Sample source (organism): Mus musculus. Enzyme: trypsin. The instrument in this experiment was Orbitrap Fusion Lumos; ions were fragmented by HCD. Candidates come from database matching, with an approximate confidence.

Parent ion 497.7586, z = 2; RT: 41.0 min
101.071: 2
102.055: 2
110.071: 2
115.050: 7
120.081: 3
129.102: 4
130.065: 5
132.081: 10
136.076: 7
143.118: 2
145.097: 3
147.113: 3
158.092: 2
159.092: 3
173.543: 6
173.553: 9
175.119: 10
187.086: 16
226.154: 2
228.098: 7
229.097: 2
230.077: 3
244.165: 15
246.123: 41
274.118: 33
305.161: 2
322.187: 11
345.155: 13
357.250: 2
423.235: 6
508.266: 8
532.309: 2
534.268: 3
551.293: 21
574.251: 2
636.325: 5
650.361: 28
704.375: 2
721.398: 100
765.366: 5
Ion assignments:
175.119  y(1)
322.187  y(2)
423.235  y(3)
551.293  y(4)
650.361  y(5)
721.398  y(6)
274.118  b(2)
345.155  b(3)
158.092  y(1)-NH3
305.161  y(2)-NH3
534.268  y(4)-NH3
704.375  y(6)-NH3
246.123  a(2)
101.071  imm(Q)
120.081  imm(F)
159.092  imm(W)
Leading candidate: SWAVQTFR
Estimated probability: 99%
Could also be: nothing close
Modifications: none; Molecular formula: C46H67N13O12; Measured neutral mass: 993.503 Da; Residues whose order the peaks leave open: S1-W2